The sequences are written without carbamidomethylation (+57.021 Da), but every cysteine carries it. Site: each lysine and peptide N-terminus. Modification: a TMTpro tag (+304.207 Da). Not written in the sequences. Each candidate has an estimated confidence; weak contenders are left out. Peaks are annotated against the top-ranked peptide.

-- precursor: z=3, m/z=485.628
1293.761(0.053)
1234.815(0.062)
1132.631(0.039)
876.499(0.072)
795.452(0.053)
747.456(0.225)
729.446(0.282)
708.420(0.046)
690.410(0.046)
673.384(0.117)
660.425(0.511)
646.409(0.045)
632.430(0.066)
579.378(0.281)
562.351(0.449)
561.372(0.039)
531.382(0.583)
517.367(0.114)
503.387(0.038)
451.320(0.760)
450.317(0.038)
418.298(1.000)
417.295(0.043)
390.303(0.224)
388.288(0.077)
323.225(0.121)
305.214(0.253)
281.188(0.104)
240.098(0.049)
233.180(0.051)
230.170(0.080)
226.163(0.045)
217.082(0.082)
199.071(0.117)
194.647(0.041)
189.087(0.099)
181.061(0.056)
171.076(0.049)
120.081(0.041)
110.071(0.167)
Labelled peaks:
- y1 +K, 451.32
- y1 2+, 226.16
- y2 +Q, 579.38
- y3 +E, 708.42
- y4 +S, 795.45
- b1 +I, 418.30
- b2 +I, 531.38
- b3 +E, 660.43
- b4 +S, 747.46
- b5 +E, 876.50
- y2-NH3, 562.35
- y3-H2O, 690.41
- b4-H2O, 729.45
- a1, 390.30
- a2, 503.39
- a3, 632.43
- internal-ES-CO, 189.09
- internal-ES-H2O, 199.07
- internal-ES, 217.08
- intact tag, 305.21
Suggested sequence: IIESEQK (confident)
Intensity explained: 79%
Bonds covered: 6 of 6
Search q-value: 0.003
Protein: Cytospin-A (Specc1l, Q2KN99)
Position in protein: 548-554
Protein's organism: Rattus norvegicus
Neutral mass: 1453.862 Da

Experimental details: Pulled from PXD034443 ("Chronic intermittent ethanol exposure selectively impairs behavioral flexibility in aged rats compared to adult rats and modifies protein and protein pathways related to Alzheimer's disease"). Sampled organism(s): Rattus norvegicus. Experimental condition: material: hippocampus; time: aged (70 weeks old at start); tmt mix: ethanol gavage and water gavage rats; fraction: 1. The proteins underwent trypsin digestion. Spectrometer: Q Exactive HF.